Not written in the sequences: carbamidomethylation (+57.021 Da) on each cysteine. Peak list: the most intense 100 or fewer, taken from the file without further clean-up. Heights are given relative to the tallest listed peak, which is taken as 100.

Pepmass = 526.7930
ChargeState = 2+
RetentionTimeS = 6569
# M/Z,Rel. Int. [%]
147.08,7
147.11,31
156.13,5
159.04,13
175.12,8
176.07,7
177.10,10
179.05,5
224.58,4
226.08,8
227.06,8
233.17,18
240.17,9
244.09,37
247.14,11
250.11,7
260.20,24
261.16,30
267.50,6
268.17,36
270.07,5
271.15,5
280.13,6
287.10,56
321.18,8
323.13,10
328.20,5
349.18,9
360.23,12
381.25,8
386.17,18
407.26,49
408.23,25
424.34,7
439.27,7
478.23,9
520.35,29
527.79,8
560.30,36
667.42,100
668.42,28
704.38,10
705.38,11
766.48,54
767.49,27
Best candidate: [+43.0058]-DQVFIFLK
Reliability: secure
Calculated monoisotopic mass: 1051.5702 Da; Precursor error: +1.2 ppm; Cleavages seen: 7 of 7; From protein: General transcription factor 3C polypeptide 1 (GTF3C1, Q12789); Position in protein: 990-997; Neutral mass: 1051.571 Da; Order taken from the database: none
Annotation: 147.11: y1, 260.20: y2, 407.26: y3, 520.35: y4, 667.42: y5, 766.48: y6, 159.04: b1, 287.10: b2, 270.07: b2-NH3, 233.17: internal-FI-CO, 247.14: internal-VF, 261.16: internal-FI, 360.23: internal-VFI, 408.23: internal-FIF, 668.42: y5 iso1, 767.49: y6 iso1

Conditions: Sample species: Homo sapiens. Recorded for this sample: strain: NB4; material: cells; medium: RPMI-1640; method: label-free nanoLC-MS/MS, Q Exactive, Top10 HCD. Cleavage enzyme: trypsin. Acquired with HCD fragmentation.